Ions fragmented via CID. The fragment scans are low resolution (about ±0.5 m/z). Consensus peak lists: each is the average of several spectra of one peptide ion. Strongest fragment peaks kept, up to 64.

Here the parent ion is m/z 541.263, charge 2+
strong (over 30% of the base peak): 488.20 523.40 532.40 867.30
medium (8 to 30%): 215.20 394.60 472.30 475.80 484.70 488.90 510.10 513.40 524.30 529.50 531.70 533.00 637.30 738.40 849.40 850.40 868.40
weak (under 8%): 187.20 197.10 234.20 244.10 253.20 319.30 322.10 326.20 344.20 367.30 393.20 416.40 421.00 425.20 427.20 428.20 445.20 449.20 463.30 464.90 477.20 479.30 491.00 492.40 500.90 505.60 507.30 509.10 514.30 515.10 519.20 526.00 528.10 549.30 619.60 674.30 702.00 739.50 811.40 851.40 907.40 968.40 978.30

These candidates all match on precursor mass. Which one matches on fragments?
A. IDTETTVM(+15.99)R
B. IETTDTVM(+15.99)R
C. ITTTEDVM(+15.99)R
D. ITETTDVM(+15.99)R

Answer: D
How many b and y ions match? 6 for A, 10 for B, 7 for C and 12 for D.

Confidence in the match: 99%
What each peak is:
a2+	187.20
b2-H2O+	197.10
b2+	215.20
y5++	319.30
y2+	322.10
b3-H2O+	326.20
b3+	344.20
b4-H2O+	427.20
b4+	445.20
y8-H2O++	475.80
y8++	484.70
y4-NH3+	519.20
prec-H2O++	532.40
y5+	637.30
y6+	738.40
y6+ iso1	739.50
y7-H2O+	849.40
y7-NH3+	850.40
y7-NH3+ iso1	851.40
y7+	867.30
y7+ iso1	868.40
b8+	907.40
y8+	968.40